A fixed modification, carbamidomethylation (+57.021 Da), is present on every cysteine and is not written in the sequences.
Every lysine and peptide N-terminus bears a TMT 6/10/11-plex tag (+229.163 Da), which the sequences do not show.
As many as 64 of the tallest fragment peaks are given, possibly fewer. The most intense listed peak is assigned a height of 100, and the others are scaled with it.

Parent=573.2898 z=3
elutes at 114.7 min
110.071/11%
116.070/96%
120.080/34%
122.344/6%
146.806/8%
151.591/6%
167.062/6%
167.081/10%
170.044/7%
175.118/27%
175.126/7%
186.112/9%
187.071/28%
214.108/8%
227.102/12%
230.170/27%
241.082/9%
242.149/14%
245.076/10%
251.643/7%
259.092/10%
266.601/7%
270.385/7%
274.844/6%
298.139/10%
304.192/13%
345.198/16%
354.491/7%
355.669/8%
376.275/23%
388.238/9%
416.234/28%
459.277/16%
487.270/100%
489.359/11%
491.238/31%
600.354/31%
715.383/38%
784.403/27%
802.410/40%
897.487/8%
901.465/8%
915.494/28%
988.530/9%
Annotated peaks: 487.270 b3, 116.070 y1, 802.410 b6, 715.383 b5, 600.354 b4, 416.234 b2, 915.494 b7, 187.071 internal-GE, 230.170 intact tag, 784.403 b6-H2O, 345.198 b1, 459.277 a3, 242.149 internal-LQ, 227.102 y2-H2O, 259.092 internal-EE, 241.082 internal-EE-H2O, 388.238 a2, 897.487 b7-H2O
Peptide candidates:
1. DAAIN(deam)SLLQMGEEP - 99%
Formula: C70[13C]4H121N16[15N]O27S
Monoisotopic mass: 1716.8443 Da
Precursor mass error: +1.9 ppm
Matched intensity: 64%
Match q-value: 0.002
Taxon: Homo sapiens
Measured neutral mass: 1716.848 Da
Residues whose order the peaks leave open: L8-E13

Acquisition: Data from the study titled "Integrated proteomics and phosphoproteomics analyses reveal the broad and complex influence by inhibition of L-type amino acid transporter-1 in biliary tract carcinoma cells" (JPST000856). The biological source of the sample is Homo sapiens. Four biliary tract cancer cell lines were treated with the LAT1-specific inhibitor JPH203 to examine changes in protein expression and phosphorylation signalling. Treated and control samples of each cell line were labelled with tandem mass tags and analysed as whole proteome and as IMAC-enriched phosphoproteome, each labelled set split into several fractions. The sample: strain: KKU-100; material: biliary tract cancer cells; extract: whole proteome. Proteolysis was carried out with trypsin. Spectrometer: Q Exactive.